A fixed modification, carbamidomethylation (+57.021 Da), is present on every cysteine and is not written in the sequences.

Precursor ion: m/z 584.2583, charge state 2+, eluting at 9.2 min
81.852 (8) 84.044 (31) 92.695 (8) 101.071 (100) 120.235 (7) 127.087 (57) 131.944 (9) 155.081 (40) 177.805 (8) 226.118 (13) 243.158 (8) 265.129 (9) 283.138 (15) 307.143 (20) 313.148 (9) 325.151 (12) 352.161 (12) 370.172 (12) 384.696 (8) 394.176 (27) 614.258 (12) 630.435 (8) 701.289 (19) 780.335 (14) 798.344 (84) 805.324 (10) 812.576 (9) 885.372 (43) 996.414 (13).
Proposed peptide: GPQSPSGYSCK
Confidence: confident
Chemical formula: C48H74N14O18S | Precursor mass error: -0.5 ppm | Explained intensity: 85%
Matched peaks:
  101.07 imm Q
  798.34 y7
  127.09 a2
  885.37 y8
  155.08 b2
  84.04 imm Q-NH3
  394.18 y3
  307.14 y2
  701.29 y6
  283.14 b3
  780.34 y7-H2O
  996.41 y9-NH3
  226.12 PQ internal
  370.17 b4
  614.26 y5
  352.16 b4-H2O
  265.13 b3-H2O
  313.15 PQS internal

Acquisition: Sample details: organism: Arabidopsis thaliana; strain: Columbia; material: native 2D gel piece of submerged culture medium; genotype: wild type; medium: B5 liquid medium with 1% sucrose; extract: in-gel Lys-C/trypsin digest. Proteins were cut into peptides with trypsin. Instrument used: Q Exactive. Fragmentation used: HCD.